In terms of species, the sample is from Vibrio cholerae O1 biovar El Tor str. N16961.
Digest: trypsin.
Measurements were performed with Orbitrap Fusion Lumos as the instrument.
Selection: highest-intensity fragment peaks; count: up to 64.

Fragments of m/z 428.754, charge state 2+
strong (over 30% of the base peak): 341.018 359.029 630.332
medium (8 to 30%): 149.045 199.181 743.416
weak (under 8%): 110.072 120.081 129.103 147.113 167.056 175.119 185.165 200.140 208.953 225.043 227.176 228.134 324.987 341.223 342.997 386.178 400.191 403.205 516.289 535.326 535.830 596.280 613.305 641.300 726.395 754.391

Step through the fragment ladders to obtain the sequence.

Given a precursor m/z of 428.754 and a charge of 2+, the neutral mass equals 855.493 Da.

y ladder as read from the C-terminus, with water plus a proton (19.018) as the base:
y1 175.119: +156.101 = R
y3 403.205: +228.086 = a gap that could be M + P, or N + N
y4 516.289: +113.084 = L/I
y5 630.332: +114.043 = N
y6 743.416: +113.084 = L/I
Going from the last y ion to the whole peptide (MH+): 113.08 = L/I

Together the steps give LLNL<228.086>R, with each open stretch written as its mass. Read L as L or I.

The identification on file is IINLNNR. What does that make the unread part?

The gap of 228.086 is NN, calculated 228.086.
Whole peptide: calculated 855.493 Da, measured 855.493.

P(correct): 99%
Matched peaks: 175.12 y(1) | 403.21 y(3) | 516.29 y(4) | 630.33 y(5) | 743.42 y(6) | 227.18 b(2) | 386.18 y(3)-17 | 613.31 y(5)-17 | 726.40 y(6)-17 | 199.18 a(2)